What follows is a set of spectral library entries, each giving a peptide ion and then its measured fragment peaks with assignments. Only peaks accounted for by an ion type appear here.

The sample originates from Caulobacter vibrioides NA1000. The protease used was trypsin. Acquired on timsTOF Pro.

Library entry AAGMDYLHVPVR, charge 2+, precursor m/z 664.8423
• 200.104 → 2.4 b3
• 247.075 → 1.9 internal-MD
• 304.095 → 2.7 internal-GMD
• 331.150 → 1.8 b4
• 371.241 → 28.9 y3
• 375.134 → 5.8 internal-AGMD
• 414.214 → 1.9 internal-YLH
• 446.172 → 3.8 b5
• 470.310 → 13.6 y4
• 499.780 → 2.8 y8++
• 565.297 → 1.8 y9++
• 581.243 → 2.9 a6
• 607.366 → 35.7 y5
• 609.235 → 10.6 b6
• 720.454 → 17.0 y6
• 831.383 → 2.1 a8
• 859.375 → 11.2 b8
• 883.514 → 13.7 y7
• 958.443 → 6.6 b9
• 998.538 → 19.6 y8
• 1186.598 → 31.4 y10
• 1257.636 → 10.6 y11
• 1328.676 → 100.0 parent
Match confidence: 0.99

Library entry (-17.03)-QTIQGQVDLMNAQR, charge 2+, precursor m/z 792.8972
• 326.172 → 12.2 b3
• 454.231 → 49.5 b4
• 488.257 → 82.5 y4
• 511.252 → 16.5 b5
• 619.299 → 35.4 y5
• 621.304 → 47.6 b6-H2O
• 622.287 → 37.7 b6-NH3
• 630.305 → 12.2 y11++
• 639.309 → 27.0 b6
• 732.380 → 28.0 y6
• 738.372 → 15.0 b7
• 830.378 → 13.3 y7-NH3
• 847.405 → 100.0 y7
• 853.391 → 11.2 b8
• 946.477 → 22.2 y8
• 1131.546 → 49.0 y10
Match confidence: 0.99

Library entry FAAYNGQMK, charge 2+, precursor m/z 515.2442
• 219.111 → 17.3 b2
• 300.131 → 8.3 internal-NGQ
• 406.174 → 7.1 internal-AYNG
• 453.209 → 5.1 b4
• 463.193 → 15.9 internal-YNGQ
• 463.234 → 25.0 y4
• 560.245 → 10.0 y5-NH3
• 577.275 → 53.5 y5
• 740.337 → 49.0 y6
• 811.380 → 100.0 y7
• 882.417 → 56.1 y8
Match confidence: 0.99

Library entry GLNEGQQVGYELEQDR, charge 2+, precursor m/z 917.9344
• 290.145 → 2.2 y2
• 386.203 → 2.0 a4
• 397.171 → 1.2 b4-NH3
• 414.196 → 3.9 b4
• 418.204 → 3.9 y3
• 471.217 → 1.8 b5
• 547.247 → 4.9 y4
• 582.249 → 4.6 b6-NH3
• 599.274 → 5.3 b6
• 660.324 → 8.6 y5
• 709.331 → 3.8 b7-H2O
• 710.310 → 2.2 b7-NH3
• 727.337 → 8.6 b7
• 789.371 → 10.5 y6
• 798.411 → 1.8 a8
• 809.379 → 8.0 b8-NH3
• 824.374 → 1.3 y14-NH3++
• 826.405 → 14.0 b8
• 832.877 → 8.0 y14++
• 883.429 → 2.6 b9
• 908.930 → 1.8 parent-H2O++
• 909.423 → 6.0 parent-NH3++
• 952.438 → 4.1 y7
• 1009.458 → 25.7 y8
• 1046.488 → 4.5 b10
• 1108.528 → 8.9 y9
• 1175.531 → 2.9 b11
• 1219.552 → 1.6 y10-NH3
• 1236.586 → 4.9 y10
• 1364.633 → 3.1 y11
• 1421.654 → 2.5 y12
• 1834.859 → 100.0 parent
Match confidence: 0.99

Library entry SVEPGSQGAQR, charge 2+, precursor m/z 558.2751
• 316.146 → 4.7 b3
• 391.696 → 10.1 y8-H2O++
• 431.236 → 8.4 y4
• 456.222 → 2.9 y9-H2O++
• 542.265 → 4.5 y5-NH3
• 549.763 → 5.2 parent-NH3++
• 646.334 → 10.0 y6
• 703.349 → 14.2 y7
• 800.401 → 100.0 y8
• 929.443 → 2.9 y9
Match confidence: 0.99